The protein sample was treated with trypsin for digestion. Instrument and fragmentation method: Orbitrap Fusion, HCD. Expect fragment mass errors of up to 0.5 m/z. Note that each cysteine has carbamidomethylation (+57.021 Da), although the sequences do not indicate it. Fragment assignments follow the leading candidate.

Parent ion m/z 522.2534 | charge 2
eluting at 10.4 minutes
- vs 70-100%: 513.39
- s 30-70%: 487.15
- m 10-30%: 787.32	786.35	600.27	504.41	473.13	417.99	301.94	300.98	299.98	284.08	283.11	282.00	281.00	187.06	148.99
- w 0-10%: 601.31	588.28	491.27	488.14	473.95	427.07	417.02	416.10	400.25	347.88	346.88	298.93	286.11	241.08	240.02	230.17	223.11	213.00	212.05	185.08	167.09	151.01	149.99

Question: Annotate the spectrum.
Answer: 185.08 [y1] | 286.11 [y2] | 400.25 [y3] | 487.15 [y4] | 600.27 [y5] | 300.98 [y5++] | 786.35 [y7] | 167.09 [y1-H2O] | 240.02 [b2-H2O] | 241.08 [b2-NH3] | 427.07 [b4-NH3] | 230.17 [a2] | 416.10 [a4] | 513.39 [prec-H2O++] | 488.14 [y4 isotope] | 601.31 [y5 isotope] | 787.32 [y7 isotope]

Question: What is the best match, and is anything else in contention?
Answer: QEGELSNTR(+10)
Confidence: secure, 99%

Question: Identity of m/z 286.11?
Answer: The ion y2 accounts for m/z 286.11: the last 2 residues (TR), charge 1+.

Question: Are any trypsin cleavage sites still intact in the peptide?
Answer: No site was missed.

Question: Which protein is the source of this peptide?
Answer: Serine/arginine (SR)-type shuttling mRNA binding protein NPL3 (NPL3, Q01560), residues 118 to 126.

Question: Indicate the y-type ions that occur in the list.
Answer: y1, y2, y3, y4, y5 and y7.